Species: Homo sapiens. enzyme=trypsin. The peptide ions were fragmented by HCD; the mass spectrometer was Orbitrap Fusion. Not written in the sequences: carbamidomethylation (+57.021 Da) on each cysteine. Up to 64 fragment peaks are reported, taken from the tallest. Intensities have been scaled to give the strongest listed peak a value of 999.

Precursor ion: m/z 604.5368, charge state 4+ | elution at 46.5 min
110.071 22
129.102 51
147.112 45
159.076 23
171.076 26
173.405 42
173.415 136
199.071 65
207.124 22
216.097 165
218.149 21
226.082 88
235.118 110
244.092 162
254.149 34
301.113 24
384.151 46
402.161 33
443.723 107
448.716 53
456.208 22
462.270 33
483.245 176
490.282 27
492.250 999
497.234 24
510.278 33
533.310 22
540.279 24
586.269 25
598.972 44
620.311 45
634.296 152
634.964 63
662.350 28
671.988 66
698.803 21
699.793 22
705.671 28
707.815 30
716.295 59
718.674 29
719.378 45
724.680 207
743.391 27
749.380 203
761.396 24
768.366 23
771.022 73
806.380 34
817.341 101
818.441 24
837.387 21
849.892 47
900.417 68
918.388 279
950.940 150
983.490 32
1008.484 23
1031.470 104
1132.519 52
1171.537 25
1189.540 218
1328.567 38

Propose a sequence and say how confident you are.
NEGTITTSENRGGDPHSEAPFAK
Est. probability: 0.99
Competing matches: n/a

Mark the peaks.
y9++ at 492.25 | y21+++ at 724.68 | y7+ at 749.38 | y9-H2O++ at 483.25 | a2+ at 216.10 | b2+ at 244.09 | y18+++ at 634.30 | y18++ at 950.94 | int. PH at 235.12 | y8++ at 443.72 | b2-H2O+ at 226.08 | y17++ at 900.42 | y19+++ at 671.99 | y1-H2O+ at 129.10 | y16++ at 849.89 | b4-H2O+ at 384.15 | y1+ at 147.11 | y15++ at 806.38 | b4+ at 402.16 | y4+ at 462.27 | y9+ at 983.49 | b14-H2O++ at 707.82 | y6+ at 662.35 | y20+++ at 705.67 | b5-H2O+ at 497.23 | b3+ at 301.11 | int. GT at 159.08 | int. PH-CO at 207.12 | H immonium at 110.07 | y5+ at 533.31 | y2+ at 218.15